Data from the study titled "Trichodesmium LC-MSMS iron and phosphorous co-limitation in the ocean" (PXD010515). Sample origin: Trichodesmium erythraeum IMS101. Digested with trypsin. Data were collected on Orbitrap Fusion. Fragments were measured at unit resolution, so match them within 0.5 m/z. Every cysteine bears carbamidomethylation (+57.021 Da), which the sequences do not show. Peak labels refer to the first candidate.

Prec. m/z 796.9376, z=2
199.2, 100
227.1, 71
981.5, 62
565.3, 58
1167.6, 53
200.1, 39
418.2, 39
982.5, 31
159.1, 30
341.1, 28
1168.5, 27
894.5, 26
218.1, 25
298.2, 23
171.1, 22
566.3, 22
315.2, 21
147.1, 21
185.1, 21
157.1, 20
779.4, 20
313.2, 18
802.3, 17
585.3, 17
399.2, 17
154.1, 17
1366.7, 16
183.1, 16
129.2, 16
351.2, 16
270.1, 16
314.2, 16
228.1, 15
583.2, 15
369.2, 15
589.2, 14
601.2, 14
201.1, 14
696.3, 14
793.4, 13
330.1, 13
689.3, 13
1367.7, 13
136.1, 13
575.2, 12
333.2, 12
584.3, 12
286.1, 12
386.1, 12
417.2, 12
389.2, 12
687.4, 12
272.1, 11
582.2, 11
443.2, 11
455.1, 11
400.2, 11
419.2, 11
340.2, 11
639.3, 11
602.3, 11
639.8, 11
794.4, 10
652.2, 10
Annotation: 147.1 = y1+; 159.1 = imm. W; 199.2 = a2+; 218.1 = y2+; 227.1 = b2+; 270.1 = a3+; 298.2 = b3+; 313.2 = y3-H2O+; 418.2 = y4+; 419.2 = y4+ isotope; 565.3 = y5+; 566.3 = y5+ isotope; 779.4 = y7+; 894.5 = y8+; 981.5 = y9+; 982.5 = y9+ isotope; 1167.6 = y10+; 1168.5 = y10+ isotope; 1366.7 = y12+; 1367.7 = y12+ isotope
Best hit: LIAQWSDTIFSIAK
Match confidence: confident, 99%
Other possibilities: none
PTMs: none
Calculated monoisotopic mass: 1591.8610 Da
Precursor error: -0.2 ppm
Explained intensity: 51%
Bond coverage: 10 of 13
Protein's organism: Trichodesmium erythraeum
Measured neutral mass: 1591.861 Da